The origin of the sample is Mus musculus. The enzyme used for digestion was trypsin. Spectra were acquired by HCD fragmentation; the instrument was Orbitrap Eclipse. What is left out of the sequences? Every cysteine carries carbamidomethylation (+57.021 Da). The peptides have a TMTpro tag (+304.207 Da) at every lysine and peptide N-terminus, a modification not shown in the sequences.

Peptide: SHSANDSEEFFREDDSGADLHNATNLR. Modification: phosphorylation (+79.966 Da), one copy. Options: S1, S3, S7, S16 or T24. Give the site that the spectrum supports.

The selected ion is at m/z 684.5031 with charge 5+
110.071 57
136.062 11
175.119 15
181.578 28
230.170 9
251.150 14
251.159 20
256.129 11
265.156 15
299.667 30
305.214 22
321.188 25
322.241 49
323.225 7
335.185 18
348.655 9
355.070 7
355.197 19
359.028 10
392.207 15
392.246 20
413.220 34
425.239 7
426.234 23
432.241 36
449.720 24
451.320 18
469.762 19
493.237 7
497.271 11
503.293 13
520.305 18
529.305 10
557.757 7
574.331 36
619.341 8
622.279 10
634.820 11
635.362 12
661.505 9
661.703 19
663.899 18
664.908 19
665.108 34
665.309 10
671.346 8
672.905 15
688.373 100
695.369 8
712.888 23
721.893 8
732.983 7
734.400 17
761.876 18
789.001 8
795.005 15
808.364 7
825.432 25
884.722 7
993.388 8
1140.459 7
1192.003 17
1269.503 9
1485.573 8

The site turns out to be S3: SHS[Phospho]ANDSEEFFREDDSGADLHNATNLR. It is S3, and not S1, that fits b2²⁺ at 265.156, b1 at 392.246 and b2 at 529.305. b3²⁺ at 348.655, y21³⁺ at 808.364 and y23³⁺ at 884.722: consistent with S3, not with S7. Looking at b3²⁺ at 348.655, y12²⁺ at 634.820 and y21³⁺ at 808.364, the match is with S3, not with S16.

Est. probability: 0.99
Explained peaks: 110.071 imm H, 175.119 y1, 251.150 int(LH), 265.156 b2²⁺, 299.667 b3-H3PO4²⁺, 305.214 intact tag, 335.185 b4-H3PO4²⁺, 348.655 b3²⁺, 392.207 b5-H3PO4²⁺, 392.246 b1, 413.220 y7²⁺, 449.720 b6-H3PO4²⁺, 469.762 y8²⁺, 493.237 b7-H3PO4²⁺, 503.293 y4, 529.305 b2, 557.757 b8-H3PO4²⁺, 574.331 y5, 622.279 b9-H3PO4²⁺, 634.820 y12²⁺, 664.908 p-H3PO4⁵⁺, 665.108 p-H3PO4⁵⁺ M+1, 665.309 p-H3PO4⁵⁺ M+2, 671.346 y6-NH3, 688.373 y6, 808.364 y21³⁺, 825.432 y7, 884.722 y23³⁺, 1192.003 b19-H3PO4²⁺